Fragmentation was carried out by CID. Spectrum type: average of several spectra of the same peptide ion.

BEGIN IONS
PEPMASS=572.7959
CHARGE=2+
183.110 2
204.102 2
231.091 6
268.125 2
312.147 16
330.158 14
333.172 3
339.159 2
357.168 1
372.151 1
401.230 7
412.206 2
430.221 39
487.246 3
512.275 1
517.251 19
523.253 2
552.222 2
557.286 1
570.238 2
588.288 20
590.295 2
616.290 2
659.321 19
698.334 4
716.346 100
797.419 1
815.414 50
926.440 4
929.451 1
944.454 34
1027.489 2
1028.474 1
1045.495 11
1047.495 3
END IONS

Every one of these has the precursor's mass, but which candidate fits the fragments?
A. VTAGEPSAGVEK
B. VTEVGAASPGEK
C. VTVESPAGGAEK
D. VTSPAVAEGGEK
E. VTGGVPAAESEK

VTEVGAASPGEK, listed as B.

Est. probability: 99%
Fragment assignments: {"y3": 333.172, "y4": 430.221, "y5": 517.251, "y6": 588.288, "y7": 659.321, "y8": 716.346, "y9": 815.414, "y10": 944.454, "y11": 1045.495, "y11++": 523.253, "b3": 330.158, "b6": 557.286, "y4-H2O": 412.206, "y8-H2O": 698.334, "y10-H2O": 926.440, "y11-H2O": 1027.489, "y11-NH3": 1028.474, "b2-H2O": 183.110, "b3-H2O": 312.147, "internal TE": 231.091, "internal EVGA": 357.168}